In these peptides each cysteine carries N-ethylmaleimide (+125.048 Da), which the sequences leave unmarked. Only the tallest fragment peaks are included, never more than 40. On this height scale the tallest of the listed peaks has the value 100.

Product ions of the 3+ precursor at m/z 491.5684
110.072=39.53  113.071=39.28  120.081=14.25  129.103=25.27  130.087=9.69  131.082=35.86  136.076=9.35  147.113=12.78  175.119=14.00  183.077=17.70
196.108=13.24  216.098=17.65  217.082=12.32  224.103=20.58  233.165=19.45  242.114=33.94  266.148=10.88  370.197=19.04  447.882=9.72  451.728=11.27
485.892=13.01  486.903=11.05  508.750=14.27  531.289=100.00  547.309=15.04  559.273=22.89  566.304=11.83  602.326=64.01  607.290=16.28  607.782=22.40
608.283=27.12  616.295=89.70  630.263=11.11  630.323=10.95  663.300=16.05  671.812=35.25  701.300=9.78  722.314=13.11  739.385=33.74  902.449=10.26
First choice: [Acetyl]-AQNTNYHAPTSAR
Confidence: likely, 75%
Close rivals: none close
Observed mass: 1471.683 Da
Peak assignments:
- 175.12: y1
- 531.29: y5
- 266.15: y5^2+
- 602.33: y6
- 739.39: y7
- 370.20: y7^2+
- 902.45: y8
- 451.73: y8^2+
- 508.75: y9^2+
- 559.27: y10^2+
- 616.30: y11^2+
- 242.11: b2
- 607.29: y11-H2O^2+
- 607.78: y11-NH3^2+
- 671.81: y12-NH3^2+
- 224.10: b2-H2O
- 485.89: precursor-NH3^3+
- 216.10: internal-NT
- 110.07: Imm-H
- 136.08: Imm-Y
- 608.28: y11-NH3^2+ M+1

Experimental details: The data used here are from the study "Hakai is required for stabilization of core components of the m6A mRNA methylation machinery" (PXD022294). Source species: Drosophila melanogaster. S2R+ cells depleted by dsRNA over 6 days, MG132 for 6 h before RIPA lysis; SILAC heavy/light lysates mixed 1:1, in-gel trypsin digestion, C18 StageTips; LC-MS/MS on Q Exactive Plus, MaxQuant quantification. Sample conditions: strain: S2R+; material: cells; silac mix: Hakai knockdown (heavy) vs lacZ control knockdown (light), forward. Protease used: trypsin. The instrument in this experiment was Q Exactive Plus; ions were fragmented by HCD.